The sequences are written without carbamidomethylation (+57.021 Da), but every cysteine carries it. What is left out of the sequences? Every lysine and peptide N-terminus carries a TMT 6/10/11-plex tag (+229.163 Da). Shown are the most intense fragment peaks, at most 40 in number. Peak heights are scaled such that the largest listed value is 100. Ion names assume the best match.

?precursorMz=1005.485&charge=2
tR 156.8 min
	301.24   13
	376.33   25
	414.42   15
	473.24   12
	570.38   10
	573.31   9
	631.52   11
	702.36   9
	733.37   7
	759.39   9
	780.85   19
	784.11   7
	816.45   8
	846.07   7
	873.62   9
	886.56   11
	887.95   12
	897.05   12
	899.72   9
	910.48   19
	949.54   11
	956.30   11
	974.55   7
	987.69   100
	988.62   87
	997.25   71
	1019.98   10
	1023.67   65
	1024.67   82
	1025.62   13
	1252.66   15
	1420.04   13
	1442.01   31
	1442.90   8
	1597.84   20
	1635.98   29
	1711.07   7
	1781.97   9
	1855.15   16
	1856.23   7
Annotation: 702.36 is y6, 886.56 is y8 +AL, 1023.67 is y9 +H, 301.24 is b1 +A, 414.42 is b2 +I, 759.39 is b5 +SEE, 987.69 is b7 +LD, 846.07 is b13²⁺
Peptide candidates: {"AISEELDHALNDMTSI and a sodium ion in place of a proton (+21.982 Da), position not fixed by the fragments": "90%"}
Protein: Tropomyosin alpha-1 chain (Tpm1, P58771)
Position in protein: 269-284
Species: Mus musculus
Observed mass: 2008.955 Da

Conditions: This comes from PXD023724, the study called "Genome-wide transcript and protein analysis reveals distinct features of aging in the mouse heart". Species sampled: Mus musculus. The sample: strain: Diversity Outbred; material: heart; mixed in run: 10 mice of ages 6, 12 and 18 months, both sexes. Proteolysis: trypsin. Fragmentation by CID; spectra measured on Orbitrap Fusion. Fragments were measured at unit resolution, so match them within 0.5 m/z.